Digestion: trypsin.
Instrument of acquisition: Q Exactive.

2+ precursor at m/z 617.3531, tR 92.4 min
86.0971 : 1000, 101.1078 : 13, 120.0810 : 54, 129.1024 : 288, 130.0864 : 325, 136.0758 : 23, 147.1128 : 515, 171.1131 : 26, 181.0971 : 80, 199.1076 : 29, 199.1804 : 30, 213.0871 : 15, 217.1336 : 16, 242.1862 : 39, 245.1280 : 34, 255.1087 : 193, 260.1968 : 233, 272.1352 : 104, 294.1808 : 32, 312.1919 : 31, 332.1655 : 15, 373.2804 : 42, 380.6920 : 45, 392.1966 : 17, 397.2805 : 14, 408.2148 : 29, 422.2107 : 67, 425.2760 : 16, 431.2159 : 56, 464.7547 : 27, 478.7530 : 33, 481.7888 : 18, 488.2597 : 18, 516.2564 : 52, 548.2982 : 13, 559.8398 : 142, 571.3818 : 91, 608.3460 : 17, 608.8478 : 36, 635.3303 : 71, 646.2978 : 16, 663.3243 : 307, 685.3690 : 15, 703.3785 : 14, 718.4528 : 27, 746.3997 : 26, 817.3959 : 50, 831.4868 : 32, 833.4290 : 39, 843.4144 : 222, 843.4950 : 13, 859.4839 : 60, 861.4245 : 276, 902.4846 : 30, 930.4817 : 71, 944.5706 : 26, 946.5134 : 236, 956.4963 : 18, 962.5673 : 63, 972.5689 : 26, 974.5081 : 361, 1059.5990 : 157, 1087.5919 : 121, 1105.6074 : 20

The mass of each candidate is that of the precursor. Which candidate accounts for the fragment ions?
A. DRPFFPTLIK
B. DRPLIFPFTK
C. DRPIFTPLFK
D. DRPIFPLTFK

Answer: A

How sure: very strong
Ion assignments: 147.1128 y1, 260.1968 y2, 373.2804 y3, 571.3818 y5, 718.4528 y6, 962.5673 y8, 481.7888 y8++, 559.8398 y9++, 272.1352 b2, 516.2564 b4, 663.3243 b5, 332.1655 b5++, 380.6920 b6++, 861.4245 b7, 431.2159 b7++, 974.5081 b8, 1087.5919 b9, 129.1024 y1-H2O, 130.0864 y1-NH3, 242.1862 y2-H2O, 255.1087 b2-NH3, 646.2978 b5-NH3, 843.4144 b7-H2O, 422.2107 b7-H2O++, 956.4963 b8-H2O, 478.7530 b8-H2O++, 488.2597 a4, 635.3303 a5, 833.4290 a7, 946.5134 a8, 1059.5990 a9, 608.3460 parent-H2O++, 171.1131 internal-PT-CO, 181.0971 internal-PT-H2O, 199.1076 internal-PT, 217.1336 internal-PF-CO, 245.1280 internal-PF, 294.1808 internal-PTL-H2O, 312.1919 internal-PTL, 392.1966 internal-PFF, 425.2760 internal-PTLI, 548.2982 internal-RPFF, 703.3785 internal-PFFPTL, 86.0971 immonium L/I, 101.1078 immonium K, 120.0810 immonium F